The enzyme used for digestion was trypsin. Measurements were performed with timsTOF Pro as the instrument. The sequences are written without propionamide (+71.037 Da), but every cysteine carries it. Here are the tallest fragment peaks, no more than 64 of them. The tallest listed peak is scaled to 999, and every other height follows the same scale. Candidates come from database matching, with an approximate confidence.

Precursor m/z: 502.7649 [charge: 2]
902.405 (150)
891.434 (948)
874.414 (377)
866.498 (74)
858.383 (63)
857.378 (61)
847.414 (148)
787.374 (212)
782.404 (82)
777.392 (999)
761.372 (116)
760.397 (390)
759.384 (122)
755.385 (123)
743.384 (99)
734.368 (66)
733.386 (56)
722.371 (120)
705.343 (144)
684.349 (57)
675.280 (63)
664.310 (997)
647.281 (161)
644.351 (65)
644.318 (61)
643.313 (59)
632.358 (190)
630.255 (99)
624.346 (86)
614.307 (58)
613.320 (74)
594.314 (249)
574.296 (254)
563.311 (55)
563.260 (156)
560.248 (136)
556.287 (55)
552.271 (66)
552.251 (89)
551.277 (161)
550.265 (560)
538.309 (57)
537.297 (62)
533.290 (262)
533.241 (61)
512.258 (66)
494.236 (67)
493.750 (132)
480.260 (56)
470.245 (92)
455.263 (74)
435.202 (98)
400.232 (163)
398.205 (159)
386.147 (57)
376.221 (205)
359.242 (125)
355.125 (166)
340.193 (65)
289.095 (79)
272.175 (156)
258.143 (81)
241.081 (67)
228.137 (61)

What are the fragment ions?
y3 +TQK: 376.221
y4 +C: 550.265
y5 +N: 664.310
y6 +L: 777.392
y7 +N: 891.434
b2 +IN: 228.137
b4 +LN: 455.263
y2-17: 258.143
y4-17: 533.241
y5-17: 647.281
y6-18: 759.384
y7-17: 874.414
parent-18(2+): 493.750
NC internal: 289.095

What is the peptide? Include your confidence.
INLNCTQK
Probability correct: 99%